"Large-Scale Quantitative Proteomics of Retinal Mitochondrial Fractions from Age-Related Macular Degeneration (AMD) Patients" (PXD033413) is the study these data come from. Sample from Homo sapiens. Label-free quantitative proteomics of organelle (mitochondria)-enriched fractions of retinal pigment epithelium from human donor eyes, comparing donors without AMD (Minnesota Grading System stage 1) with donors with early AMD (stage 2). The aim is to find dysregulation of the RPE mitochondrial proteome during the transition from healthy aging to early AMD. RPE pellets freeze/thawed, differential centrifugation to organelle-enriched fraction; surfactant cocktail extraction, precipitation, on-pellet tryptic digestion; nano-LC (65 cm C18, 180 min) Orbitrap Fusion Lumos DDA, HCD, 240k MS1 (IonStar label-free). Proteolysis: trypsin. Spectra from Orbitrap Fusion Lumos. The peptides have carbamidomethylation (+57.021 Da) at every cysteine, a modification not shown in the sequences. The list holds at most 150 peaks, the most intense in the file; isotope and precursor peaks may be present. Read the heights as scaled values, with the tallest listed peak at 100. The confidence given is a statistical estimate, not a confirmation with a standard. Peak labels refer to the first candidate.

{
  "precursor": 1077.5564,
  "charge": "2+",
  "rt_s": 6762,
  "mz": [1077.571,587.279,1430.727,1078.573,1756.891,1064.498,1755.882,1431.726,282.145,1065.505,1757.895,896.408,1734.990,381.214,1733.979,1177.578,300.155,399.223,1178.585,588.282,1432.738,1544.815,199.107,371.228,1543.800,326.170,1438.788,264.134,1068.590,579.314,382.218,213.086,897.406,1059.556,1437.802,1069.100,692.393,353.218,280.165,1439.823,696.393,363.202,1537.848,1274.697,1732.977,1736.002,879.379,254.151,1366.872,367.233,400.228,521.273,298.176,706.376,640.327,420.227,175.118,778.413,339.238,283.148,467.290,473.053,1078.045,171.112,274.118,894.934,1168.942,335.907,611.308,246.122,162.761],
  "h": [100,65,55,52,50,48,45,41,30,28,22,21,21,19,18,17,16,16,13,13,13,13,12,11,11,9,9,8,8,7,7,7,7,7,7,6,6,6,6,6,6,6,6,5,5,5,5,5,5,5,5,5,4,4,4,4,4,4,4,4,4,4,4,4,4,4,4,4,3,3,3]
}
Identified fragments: 175.118: y(1)+ +R; 587.279: y(5)+; 896.408: y(8)+ +PPD; 1064.498: y(10)+ +PA; 1177.578: y(11)+ +L; 1430.727: y(14)+ +PGV; 1543.800: y(15)+ +L; 1755.882: y(17)+ +PD; 199.107: b(2)+ +TP; 300.155: b(3)+ +T; 399.223: b(4)+ +V; 611.308: b(6)+ +PD; 879.379: y(8)-NH3+; 282.145: b(3)-H2O+; 381.214: b(4)-H2O+; 706.376: b(7)-H2O+; 171.112: a(2)+; 371.228: a(4)+; 213.086: PD internal; 254.151: PGV internal; 280.165: PTV-H2O internal; 298.176: PTV internal; 326.170: PDL internal; 363.202: PAPP internal; 367.233: LPGV internal; 579.314: PDLPGV internal; 283.148: b(3)-H2O+ iso1; 382.218: b(4)-H2O+ iso1; 400.228: b(4)+ iso1; 588.282: y(5)+ iso1; 897.406: y(8)+ iso1; 1065.505: y(10)+ iso1; 1178.585: y(11)+ iso1; 1431.726: y(14)+ iso1; 1432.738: y(14)+ iso2; 1544.815: y(15)+ iso1; 1756.891: y(17)+ iso1; 1757.895: y(17)+ iso2
Ranking: {"TPTVPDLPGVLPAPPDGPEER": "secure, 99%"}
Modified residues: none | Molecular formula: C96H152N24O32 | Calculated monoisotopic mass: 2153.1004 Da | Share of listed intensity explained: 66% | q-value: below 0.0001 | Protein match: Protein MTSS 1 (MTSS1, O43312) | Neutral mass: 2153.098 Da | Residues whose order the peaks leave open: T1-P2, P5-D6, P8-V10, P12-A13, P14-D16, G17-E20